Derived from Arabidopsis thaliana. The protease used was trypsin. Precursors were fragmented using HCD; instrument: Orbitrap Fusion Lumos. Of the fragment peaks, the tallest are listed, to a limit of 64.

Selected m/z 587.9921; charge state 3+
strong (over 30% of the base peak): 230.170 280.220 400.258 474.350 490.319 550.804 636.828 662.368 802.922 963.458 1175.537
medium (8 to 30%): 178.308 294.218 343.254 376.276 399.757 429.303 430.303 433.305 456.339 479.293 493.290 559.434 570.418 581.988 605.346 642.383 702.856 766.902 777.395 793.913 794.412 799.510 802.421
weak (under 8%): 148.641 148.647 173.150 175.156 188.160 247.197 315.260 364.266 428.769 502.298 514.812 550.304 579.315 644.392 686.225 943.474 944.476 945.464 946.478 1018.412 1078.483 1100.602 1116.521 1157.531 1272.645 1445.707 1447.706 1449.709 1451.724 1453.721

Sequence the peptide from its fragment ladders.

A precursor at m/z 587.9921 with charge 3+ means a neutral mass of 1760.954 Da.

y series | from C-terminus | start H2O + H+ (19.018):
y1 376.276: +357.258 = K(+229.16)
y? 490.319: +114.043 = a gap consistent with N, or G + G
y? 605.346: +115.027 = D
y? 662.368: +57.022 = G
y? 777.395: +115.027 = D
y? 963.458: +186.063 = possibly W, or A + D, or E + G (order not shown)
y? 1078.483: +115.025 = D
y? 1175.537: +97.054 = P
Delta mass, final y ion to intact peptide (MH+): 586.42 = K(+229.16) with the terminal +229.16

b series, reading in from the N-terminus, initial value a proton (1.007):
b? 799.510: +798.503 = an unassigned stretch
b? 1100.602: +301.092 = possibly D + W (order not shown)
b? 1272.645: +172.043 = possibly D + G (order not shown)
Between the last b ion and the whole peptide (MH+ - H2O): 471.31 = possibly K(+229.16) + N (order not shown)

Putting the steps together: [TMT6plex]-K[TMT6plex]PD<gap 186.063>DGD<gap 114.043>K[TMT6plex]. This is not a full sequence.

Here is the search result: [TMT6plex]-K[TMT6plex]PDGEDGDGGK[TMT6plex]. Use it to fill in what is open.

- GE: calculated 186.064, observed 186.063
- GG: calculated 114.043, observed 114.043
Its calculated mass is 1760.951 Da, and the precursor gives 1760.954.

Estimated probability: 99%
Identified fragments:
whole tag: 230.170
b1 2+: 294.218
y1: 376.276
b3 2+: 400.258
b4 2+: 428.769
y3: 490.319
b5 2+: 493.290
b6 2+: 550.804
a1: 559.434
b7 2+: 579.315
p-H2O 3+: 581.988
y4: 605.346
b8 2+: 636.828
y5: 662.368
y6: 777.395
b3: 799.510
y8: 963.458
y9: 1078.483
b6: 1100.602
y10-H2O: 1157.531
y10: 1175.537
b8: 1272.645